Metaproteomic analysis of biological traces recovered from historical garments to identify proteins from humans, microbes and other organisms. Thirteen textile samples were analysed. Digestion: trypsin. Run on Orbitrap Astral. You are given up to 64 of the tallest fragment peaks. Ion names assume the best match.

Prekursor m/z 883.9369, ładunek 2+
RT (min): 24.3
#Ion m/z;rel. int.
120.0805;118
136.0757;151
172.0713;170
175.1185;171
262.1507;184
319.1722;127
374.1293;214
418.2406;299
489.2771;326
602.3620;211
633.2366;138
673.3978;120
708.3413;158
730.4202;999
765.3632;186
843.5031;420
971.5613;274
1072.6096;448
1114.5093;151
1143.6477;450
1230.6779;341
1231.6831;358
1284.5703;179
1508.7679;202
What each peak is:
y1: 175.1185
y2: 262.1507
y4: 418.2406
y5: 489.2771
y6: 602.3620
y7: 673.3978
y8: 730.4202
y9: 843.5031
y10: 971.5613
y11: 1072.6096
y12: 1143.6477
y13: 1230.6779
y15: 1508.7679
b2: 172.0713
b4: 374.1293
imm. Y: 136.0757
y13 iso1: 1231.6831
Rank 1: NGSDYSATQIGALAGVSR
Conf.: 0.99
PTMs: none
Error: -0.1 ppm
Matched intensity: 83%
Bond coverage: 15 of 17
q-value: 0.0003